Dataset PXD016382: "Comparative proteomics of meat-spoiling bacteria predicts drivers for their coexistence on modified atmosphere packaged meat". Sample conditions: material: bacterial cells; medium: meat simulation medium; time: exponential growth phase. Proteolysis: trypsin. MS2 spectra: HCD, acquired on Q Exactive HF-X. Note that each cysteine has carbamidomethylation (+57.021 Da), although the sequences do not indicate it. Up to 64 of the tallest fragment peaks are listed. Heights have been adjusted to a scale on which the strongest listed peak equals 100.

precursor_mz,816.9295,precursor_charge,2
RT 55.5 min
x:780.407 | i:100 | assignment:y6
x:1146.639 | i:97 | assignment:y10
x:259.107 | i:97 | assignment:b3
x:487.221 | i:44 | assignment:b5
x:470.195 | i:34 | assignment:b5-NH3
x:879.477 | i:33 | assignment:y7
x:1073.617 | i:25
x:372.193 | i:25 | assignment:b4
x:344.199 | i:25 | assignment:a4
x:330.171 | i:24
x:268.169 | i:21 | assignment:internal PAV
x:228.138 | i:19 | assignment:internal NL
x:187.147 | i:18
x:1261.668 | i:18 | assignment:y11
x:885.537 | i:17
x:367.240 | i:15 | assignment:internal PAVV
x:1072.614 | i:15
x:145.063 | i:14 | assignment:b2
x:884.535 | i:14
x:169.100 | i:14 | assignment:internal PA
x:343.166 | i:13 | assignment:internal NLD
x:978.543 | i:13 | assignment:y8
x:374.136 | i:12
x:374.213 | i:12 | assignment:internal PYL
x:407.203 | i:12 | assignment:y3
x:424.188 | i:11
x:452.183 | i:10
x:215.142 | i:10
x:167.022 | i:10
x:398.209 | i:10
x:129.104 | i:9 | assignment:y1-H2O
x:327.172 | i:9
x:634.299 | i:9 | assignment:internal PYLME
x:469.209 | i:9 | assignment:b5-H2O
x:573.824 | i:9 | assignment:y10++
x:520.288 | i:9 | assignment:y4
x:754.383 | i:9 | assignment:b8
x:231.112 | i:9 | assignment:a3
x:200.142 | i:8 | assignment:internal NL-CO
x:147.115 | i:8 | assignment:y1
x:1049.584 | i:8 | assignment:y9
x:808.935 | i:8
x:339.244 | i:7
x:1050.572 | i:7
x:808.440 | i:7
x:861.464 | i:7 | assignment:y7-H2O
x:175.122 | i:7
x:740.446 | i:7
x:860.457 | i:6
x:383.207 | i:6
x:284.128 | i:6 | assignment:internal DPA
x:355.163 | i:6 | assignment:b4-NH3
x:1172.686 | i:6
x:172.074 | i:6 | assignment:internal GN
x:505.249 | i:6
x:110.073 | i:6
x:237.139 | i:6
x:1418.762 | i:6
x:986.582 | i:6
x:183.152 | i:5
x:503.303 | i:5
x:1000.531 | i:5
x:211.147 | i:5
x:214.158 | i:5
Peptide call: SGNLDPAVVPYLMEK 99%
Elemental formula: C73H117N17O23S | Share of listed intensity explained: 70% | Bonds covered: 11 of 14 | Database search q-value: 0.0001 | Species: Brochothrix thermosphacta | Observed mass: 1631.844 Da